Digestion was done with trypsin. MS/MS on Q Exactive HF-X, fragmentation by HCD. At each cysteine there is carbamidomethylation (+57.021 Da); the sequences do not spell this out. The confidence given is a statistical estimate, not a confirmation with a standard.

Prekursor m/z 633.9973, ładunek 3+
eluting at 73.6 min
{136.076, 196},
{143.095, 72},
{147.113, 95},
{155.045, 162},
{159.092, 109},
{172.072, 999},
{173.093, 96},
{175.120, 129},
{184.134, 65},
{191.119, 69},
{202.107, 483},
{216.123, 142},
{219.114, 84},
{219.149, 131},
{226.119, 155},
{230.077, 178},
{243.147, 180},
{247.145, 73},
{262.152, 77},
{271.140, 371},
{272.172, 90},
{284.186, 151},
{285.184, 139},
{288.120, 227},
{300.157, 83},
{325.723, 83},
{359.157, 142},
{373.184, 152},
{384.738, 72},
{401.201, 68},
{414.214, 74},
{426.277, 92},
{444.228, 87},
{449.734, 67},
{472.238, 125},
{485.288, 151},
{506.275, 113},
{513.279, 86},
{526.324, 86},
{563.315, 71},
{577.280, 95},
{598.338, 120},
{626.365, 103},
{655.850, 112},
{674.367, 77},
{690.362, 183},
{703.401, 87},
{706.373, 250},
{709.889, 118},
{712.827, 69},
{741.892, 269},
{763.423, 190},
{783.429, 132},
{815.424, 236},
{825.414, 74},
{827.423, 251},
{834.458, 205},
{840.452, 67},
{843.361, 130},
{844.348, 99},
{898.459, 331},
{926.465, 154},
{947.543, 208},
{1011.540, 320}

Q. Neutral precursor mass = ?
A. 1898.970 Da [(m/z − 1.00728) × 3].

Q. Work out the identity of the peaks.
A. 175.120 y1, 272.172 y2, 577.280 y5, 690.362 y6, 827.423 y7, 414.214 y7^2, 898.459 y8, 449.734 y8^2, 1011.540 y9, 506.275 y9^2, 598.338 y11^2, 655.850 y12^2, 706.373 y13^2, 741.892 y14^2, 815.424 y15^2, 172.072 b2, 271.140 b3, 513.279 y5-CH4SO, 626.365 y6-CH4SO, 763.423 y7-CH4SO, 834.458 y8-CH4SO, 947.543 y9-CH4SO, 709.889 y14-CH4SO^2, 783.429 y15-CH4SO^2, 155.045 b2-NH3, 243.147 a3, 173.093 int(AT), 191.119 int(FA-CO), 219.114 int(FA), 219.149 int(VF-CO), 247.145 int(VF), 288.120 int(ATD), 300.157 int(DAI), 359.157 int(ATDA)

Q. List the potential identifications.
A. GNVFATDAILAHLM[Oxidation]ASPR (prob. 0.99)

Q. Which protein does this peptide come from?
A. Eukaryotic translation initiation factor 3 subunit D (EIF3d, D8LNN8), residues 267 to 284.